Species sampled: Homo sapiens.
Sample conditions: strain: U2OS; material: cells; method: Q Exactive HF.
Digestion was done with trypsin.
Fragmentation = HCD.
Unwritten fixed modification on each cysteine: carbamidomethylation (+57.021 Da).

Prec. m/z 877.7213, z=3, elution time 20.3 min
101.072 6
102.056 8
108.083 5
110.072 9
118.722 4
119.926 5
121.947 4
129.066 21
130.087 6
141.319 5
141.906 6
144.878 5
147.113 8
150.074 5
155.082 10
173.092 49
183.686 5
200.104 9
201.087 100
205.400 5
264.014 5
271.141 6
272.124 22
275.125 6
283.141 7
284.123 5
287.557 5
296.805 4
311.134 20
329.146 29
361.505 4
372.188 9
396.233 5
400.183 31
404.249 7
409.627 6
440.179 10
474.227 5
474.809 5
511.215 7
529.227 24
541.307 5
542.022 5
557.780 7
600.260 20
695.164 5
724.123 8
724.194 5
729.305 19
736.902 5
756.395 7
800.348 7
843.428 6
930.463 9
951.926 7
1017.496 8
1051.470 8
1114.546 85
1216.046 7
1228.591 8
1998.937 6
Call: AEAGAEAEAEEENTNPSSSGSAHSVAK as its M+1 isotope (prob. 0.85) / AEAGAEAEAEEEN(deam)TNPSSSGSAHSVAK (prob. 0.05)
Deamidation and a 13C precursor both add about 1 Da.
PTMs: none; Share of listed intensity explained: 76%; Cleavages seen: 17 of 26; Source protein: Homeobox protein Hox-C11 (HOXC11, O43248); Position in protein: 193-219; Neutral mass: 2630.142 Da (M+1 peak); Order taken from the database: A1-E2, E10-T14, G20-A22, S24-A26
Fragment assignments (first sequence):
  101.072 int AG-CO
  102.056 imm E
  110.072 imm H
  129.066 int AG
  130.087 y1-NH3+
  147.113 y1+
  173.092 a2+
  200.104 int AGA
  201.087 b2+
  272.124 b3+
  311.134 b4-H2O+
  329.146 b4+
  372.188 a5+
  400.183 b5+
  404.249 y4+
  511.215 b6-H2O+
  529.227 b6+
  541.307 y5+
  557.780 y12++
  600.260 b7+
  729.305 b8+
  756.395 y8+
  800.348 b9+
  843.428 y9+
  930.463 y10+
  1017.496 y11+
  1051.470 y21++
  1114.546 y12+
  1228.591 y13+